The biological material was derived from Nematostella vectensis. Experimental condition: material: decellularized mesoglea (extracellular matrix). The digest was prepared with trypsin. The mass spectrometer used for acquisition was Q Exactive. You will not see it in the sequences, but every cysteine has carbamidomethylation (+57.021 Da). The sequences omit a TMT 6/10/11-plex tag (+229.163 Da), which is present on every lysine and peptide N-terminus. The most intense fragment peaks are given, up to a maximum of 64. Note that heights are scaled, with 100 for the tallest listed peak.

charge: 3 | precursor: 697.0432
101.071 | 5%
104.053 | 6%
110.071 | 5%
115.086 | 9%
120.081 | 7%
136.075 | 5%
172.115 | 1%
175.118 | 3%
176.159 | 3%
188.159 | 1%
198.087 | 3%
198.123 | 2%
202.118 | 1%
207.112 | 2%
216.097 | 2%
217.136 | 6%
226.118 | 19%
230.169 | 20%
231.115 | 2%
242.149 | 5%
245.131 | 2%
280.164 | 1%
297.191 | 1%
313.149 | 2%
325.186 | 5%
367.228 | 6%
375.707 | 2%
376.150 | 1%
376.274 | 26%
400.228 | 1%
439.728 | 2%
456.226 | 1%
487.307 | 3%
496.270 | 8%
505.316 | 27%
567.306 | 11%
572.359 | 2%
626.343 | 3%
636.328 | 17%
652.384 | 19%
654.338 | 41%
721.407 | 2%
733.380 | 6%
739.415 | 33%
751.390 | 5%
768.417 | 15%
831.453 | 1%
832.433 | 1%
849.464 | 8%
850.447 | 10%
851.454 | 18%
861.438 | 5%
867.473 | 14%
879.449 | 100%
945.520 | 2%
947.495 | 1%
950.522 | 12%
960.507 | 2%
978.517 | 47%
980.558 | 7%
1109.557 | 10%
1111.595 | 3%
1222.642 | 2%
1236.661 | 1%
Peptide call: HEASPQVMLQSFEK
Confidence in the match: 99%
Explained intensity: 90%
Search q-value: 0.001
Source protein: WASH complex subunit 4 (NEMVEDRAFT_v1g182990, A7RX82)
Organism: Nematostella vectensis
What each peak is:
y1 376.274
y2 505.316
y3 652.384
y4 739.415
y5 867.473
y6 980.558
y7 1111.595
b1 367.228
b2 496.270
b3 567.306
b4 654.338
b5 751.390
b6 879.449
b7 978.517
b8 1109.557
b9 1222.642
y2-H2O 487.307
y4-H2O 721.407
y5-H2O 849.464
y5-NH3 850.447
b4-H2O 636.328
b5-H2O 733.380
b6-H2O 861.438
b7-H2O 960.507
a4 626.343
a6 851.454
a7 950.522
int(QS-H2O) 198.087
int(PQ-CO) 198.123
int(QS) 216.097
int(ML-CO) 217.136
int(PQ) 226.118
int(VM) 231.115
int(LQ) 242.149
int(ML) 245.131
int(SPQ) 313.149
int(PQV) 325.186
int(PQVM) 456.226
imm(Q) 101.071
imm(M) 104.053
imm(H) 110.071
imm(F) 120.081
cleaved tag 230.169